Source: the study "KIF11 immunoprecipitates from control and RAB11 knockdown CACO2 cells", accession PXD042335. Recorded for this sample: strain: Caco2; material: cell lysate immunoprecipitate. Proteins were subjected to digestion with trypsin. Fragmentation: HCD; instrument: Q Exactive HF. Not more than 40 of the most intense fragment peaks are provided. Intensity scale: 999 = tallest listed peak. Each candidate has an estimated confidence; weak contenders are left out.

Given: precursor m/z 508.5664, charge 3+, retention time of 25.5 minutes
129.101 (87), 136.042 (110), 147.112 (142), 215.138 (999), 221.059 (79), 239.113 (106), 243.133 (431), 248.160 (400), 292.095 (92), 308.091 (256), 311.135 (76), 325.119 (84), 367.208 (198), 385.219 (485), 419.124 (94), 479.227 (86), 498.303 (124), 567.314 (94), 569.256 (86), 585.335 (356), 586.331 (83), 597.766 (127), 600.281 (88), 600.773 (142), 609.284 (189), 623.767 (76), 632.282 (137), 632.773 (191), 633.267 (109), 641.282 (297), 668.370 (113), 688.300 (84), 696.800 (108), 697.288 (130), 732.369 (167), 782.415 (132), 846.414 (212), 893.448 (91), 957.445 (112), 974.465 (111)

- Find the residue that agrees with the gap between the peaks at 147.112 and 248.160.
  Subtraction gives 101.048, which matches the residue mass of threonine (T) (101.048).

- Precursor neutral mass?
  M = (m/z − 1.00728) × 3 = 1522.677 Da.

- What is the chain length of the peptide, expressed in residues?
  A total of 13 residues.

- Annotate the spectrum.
  147.112 (y1 +K), 248.160 (y2 +T), 385.219 (y3 +H), 498.303 (y4 +I), 585.335 (y5 +S), 732.369 (y6 +M(ox)), 846.414 (y7 +N), 974.465 (y8 +Q), 569.256 (y9 2+ +M(diox)), 597.766 (y10 2+ +G), 641.282 (y11 2+ +S), 243.133 (b2 +LE), 129.101 (y1-H2O), 367.208 (y3-H2O), 668.370 (y6-CH4SO), 782.415 (y7-CH4SO), 957.445 (y8-NH3), 479.227 (y8-NH3 2+), 609.284 (y11-CH4SO 2+), 632.282 (y11-H2O 2+), 632.773 (y11-NH3 2+), 696.800 (y12-H2O 2+), 697.288 (y12-NH3 2+), 215.138 (a2), 221.059 (internal-GM(diox)), 239.113 (internal-HT), 292.095 (internal-M(diox)Q), 308.091 (internal-SGM(diox))

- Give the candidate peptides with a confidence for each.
  1) LESGM(diox)QNM(ox)SIHTK, probability 90%

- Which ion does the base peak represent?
  Ion: a2. m/z: 215.138. Corresponds to the first 2 residues (LE), charge 1+, minus CO.

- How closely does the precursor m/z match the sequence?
  With a calculated m/z of 508.5658, the error comes to +1.2 ppm.